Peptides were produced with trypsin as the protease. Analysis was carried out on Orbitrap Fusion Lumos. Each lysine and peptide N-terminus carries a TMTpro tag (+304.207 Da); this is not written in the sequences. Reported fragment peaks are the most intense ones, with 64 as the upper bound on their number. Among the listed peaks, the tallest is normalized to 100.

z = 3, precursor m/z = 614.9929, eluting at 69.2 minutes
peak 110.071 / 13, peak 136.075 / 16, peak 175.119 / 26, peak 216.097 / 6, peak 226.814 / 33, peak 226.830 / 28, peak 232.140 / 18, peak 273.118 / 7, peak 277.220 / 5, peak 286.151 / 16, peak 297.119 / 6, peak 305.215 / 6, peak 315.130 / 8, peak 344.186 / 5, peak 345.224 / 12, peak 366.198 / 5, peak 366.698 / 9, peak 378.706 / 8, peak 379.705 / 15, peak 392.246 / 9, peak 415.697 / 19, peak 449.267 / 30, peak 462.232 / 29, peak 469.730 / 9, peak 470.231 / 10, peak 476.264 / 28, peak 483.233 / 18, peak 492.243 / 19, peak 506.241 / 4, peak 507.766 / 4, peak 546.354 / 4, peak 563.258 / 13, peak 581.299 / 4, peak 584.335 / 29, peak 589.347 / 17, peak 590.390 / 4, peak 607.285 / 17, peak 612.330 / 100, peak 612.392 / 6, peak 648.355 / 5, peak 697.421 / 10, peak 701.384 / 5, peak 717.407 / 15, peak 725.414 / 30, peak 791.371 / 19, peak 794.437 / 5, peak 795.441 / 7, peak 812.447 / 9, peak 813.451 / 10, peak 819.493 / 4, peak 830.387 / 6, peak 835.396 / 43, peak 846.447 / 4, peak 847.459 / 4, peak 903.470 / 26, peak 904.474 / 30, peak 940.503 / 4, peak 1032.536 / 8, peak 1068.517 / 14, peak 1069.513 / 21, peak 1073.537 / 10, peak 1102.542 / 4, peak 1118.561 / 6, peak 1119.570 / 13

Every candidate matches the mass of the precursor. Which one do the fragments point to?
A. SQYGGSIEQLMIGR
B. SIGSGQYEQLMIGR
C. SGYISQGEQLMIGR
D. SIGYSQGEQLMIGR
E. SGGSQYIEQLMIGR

C fits best. A count of matched b and y ions gives 8 for A, 8 for B, 15 for C, 13 for D and 9 for E.

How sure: secure, 99%
Ion assignments: 136.075 -> Y immonium; 175.119 -> y1+; 216.097 -> SQ internal; 232.140 -> y2+; 273.118 -> SQG internal; 297.119 -> QGE-H2O internal; 305.215 -> intact tag; 315.130 -> QGE internal; 345.224 -> y3+; 392.246 -> b1+; 449.267 -> b2+; 476.264 -> y4+; 492.243 -> YISQ internal; 584.335 -> a3+; 589.347 -> y5+; 612.330 -> b3+; 697.421 -> a4+; 717.407 -> y6+; 725.414 -> b4+; 794.437 -> b5-H2O+; 812.447 -> b5+; 813.451 -> b5+ iso1; 846.447 -> y7+; 903.470 -> y8+; 940.503 -> b6+; 1118.561 -> y10+